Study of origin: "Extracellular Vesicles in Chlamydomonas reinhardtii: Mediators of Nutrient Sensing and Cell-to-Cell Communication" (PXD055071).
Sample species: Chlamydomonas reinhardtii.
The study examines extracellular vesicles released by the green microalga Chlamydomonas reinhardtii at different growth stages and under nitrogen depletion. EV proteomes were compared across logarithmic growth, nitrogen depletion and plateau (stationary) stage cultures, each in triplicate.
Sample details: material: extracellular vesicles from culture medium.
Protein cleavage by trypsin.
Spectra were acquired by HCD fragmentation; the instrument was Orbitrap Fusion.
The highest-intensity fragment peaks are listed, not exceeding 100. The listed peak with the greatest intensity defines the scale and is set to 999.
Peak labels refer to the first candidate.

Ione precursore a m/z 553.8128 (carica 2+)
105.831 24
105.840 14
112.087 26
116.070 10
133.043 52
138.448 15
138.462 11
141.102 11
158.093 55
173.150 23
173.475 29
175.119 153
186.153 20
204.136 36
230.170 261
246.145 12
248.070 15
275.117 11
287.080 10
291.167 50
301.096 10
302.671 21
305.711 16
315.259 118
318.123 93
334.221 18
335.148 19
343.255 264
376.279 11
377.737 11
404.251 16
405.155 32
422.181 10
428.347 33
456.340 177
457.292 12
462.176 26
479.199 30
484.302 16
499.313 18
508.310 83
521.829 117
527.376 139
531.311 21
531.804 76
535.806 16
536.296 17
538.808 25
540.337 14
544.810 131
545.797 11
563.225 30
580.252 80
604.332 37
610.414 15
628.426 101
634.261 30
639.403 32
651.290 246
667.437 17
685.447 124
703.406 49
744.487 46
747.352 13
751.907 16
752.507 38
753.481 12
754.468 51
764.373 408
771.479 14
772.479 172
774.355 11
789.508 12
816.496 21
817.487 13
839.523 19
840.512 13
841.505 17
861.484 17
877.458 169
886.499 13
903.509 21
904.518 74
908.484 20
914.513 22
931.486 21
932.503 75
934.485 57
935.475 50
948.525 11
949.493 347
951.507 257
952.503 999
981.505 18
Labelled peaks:
112.087: imm(R-NH3)
133.043: imm(C(cam))
158.093: y(1)-NH3
175.119: y(1)
230.170: cleaved tag
248.070: internal-SC[Carbamidomethyl]
315.259: a(1)
318.123: y(2)-NH3
335.148: y(2)
343.255: b(1)
405.155: y(3)-NH3
422.181: y(3)
428.347: a(2)
456.340: b(2)
462.176: y(4)-NH3
479.199: y(4)
527.376: b(3)
544.810: p-H2O^2+
563.225: y(5)-NH3
580.252: y(5)
610.414: b(4)-H2O
628.426: b(4)
634.261: y(6)-NH3
651.290: y(6)
667.437: b(5)-H2O
685.447: b(5)
744.487: a(6)
747.352: y(7)-NH3
754.468: b(6)-H2O
764.373: y(7)
772.479: b(6)
904.518: a(7)
932.503: b(7)
Putative peptide: [TMT6plex]-LIATGSC[Carbamidomethyl]R
Confidence: secure
Modifications: a TMT 6/10/11-plex tag on the N-terminus and carbamidomethylation on C7 | Explained intensity: 50% | Bond coverage: 7 of 7 | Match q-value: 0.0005 | Taxon: Chlamydomonas reinhardtii | Observed mass: 1105.611 Da